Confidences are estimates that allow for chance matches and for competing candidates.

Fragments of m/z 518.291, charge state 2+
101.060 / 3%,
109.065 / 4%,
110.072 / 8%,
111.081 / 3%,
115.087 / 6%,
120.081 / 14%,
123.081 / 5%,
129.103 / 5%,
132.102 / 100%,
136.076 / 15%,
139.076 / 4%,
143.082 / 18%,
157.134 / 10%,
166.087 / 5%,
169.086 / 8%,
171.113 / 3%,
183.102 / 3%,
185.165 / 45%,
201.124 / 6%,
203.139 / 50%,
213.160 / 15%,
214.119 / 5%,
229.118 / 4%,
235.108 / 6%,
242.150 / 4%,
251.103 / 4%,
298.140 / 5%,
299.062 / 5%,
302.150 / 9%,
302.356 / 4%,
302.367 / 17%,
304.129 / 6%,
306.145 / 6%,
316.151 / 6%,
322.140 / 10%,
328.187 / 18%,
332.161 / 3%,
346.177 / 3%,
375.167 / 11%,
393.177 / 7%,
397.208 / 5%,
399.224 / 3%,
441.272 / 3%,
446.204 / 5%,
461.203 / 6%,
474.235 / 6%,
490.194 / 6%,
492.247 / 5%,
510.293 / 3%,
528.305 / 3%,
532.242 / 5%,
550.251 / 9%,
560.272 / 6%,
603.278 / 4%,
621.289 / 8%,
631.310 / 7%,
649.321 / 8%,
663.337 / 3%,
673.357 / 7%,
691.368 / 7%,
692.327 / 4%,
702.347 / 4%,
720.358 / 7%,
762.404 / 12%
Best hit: VIDLSYAAAL
Match confidence: 0.99
Alternative assignments: none in contention
Explained intensity: 61%
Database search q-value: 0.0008
Neutral mass: 1034.567 Da
Order not shown by the fragments: V1-I2
Identified fragments:
101.060 / 3% <?>,
109.065 / 4% <?>,
110.072 / 8% <?>,
111.081 / 3% <?>,
115.087 / 6% <int(AA-CO)>,
120.081 / 14% <?>,
123.081 / 5% <?>,
129.103 / 5% <?>,
132.102 / 100% <y1>,
136.076 / 15% <Y immonium>,
139.076 / 4% <?>,
143.082 / 18% <int(AA)>,
157.134 / 10% <?>,
166.087 / 5% <?>,
169.086 / 8% <?>,
171.113 / 3% <?>,
183.102 / 3% <?>,
185.165 / 45% <a2>,
201.124 / 6% <int(LS)>,
203.139 / 50% <y2>,
213.160 / 15% <b2>,
214.119 / 5% <int(AAA)>,
229.118 / 4% <int(ID)>,
235.108 / 6% <int(YA)>,
242.150 / 4% <?>,
251.103 / 4% <int(SY)>,
298.140 / 5% <int(DLS-H2O)>,
299.062 / 5% <?>,
302.150 / 9% <?>,
302.356 / 4% <?>,
302.367 / 17% <?>,
304.129 / 6% <int(SYA-H2O)>,
306.145 / 6% <int(YAA)>,
316.151 / 6% <int(DLS)>,
322.140 / 10% <int(SYA)>,
328.187 / 18% <b3>,
332.161 / 3% <?>,
346.177 / 3% <?>,
375.167 / 11% <?>,
393.177 / 7% <int(SYAA)>,
397.208 / 5% <?>,
399.224 / 3% <?>,
441.272 / 3% <b4>,
446.204 / 5% <?>,
461.203 / 6% <?>,
474.235 / 6% <?>,
490.194 / 6% <?>,
492.247 / 5% <?>,
510.293 / 3% <b5-H2O>,
528.305 / 3% <b5>,
532.242 / 5% <?>,
550.251 / 9% <?>,
560.272 / 6% <?>,
603.278 / 4% <?>,
621.289 / 8% <?>,
631.310 / 7% <?>,
649.321 / 8% <?>,
663.337 / 3% <?>,
673.357 / 7% <b6-H2O>,
691.368 / 7% <b6>,
692.327 / 4% <?>,
702.347 / 4% <?>,
720.358 / 7% <?>,
762.404 / 12% <b7>

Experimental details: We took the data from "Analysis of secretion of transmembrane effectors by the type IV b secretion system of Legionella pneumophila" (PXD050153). Organism(s): Legionella pneumophila. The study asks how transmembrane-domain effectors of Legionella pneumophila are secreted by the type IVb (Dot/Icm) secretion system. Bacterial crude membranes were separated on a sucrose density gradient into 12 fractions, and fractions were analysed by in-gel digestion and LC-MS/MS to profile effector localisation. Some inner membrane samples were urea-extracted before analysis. The protease used was trypsin. Instrument: Q Exactive, HCD.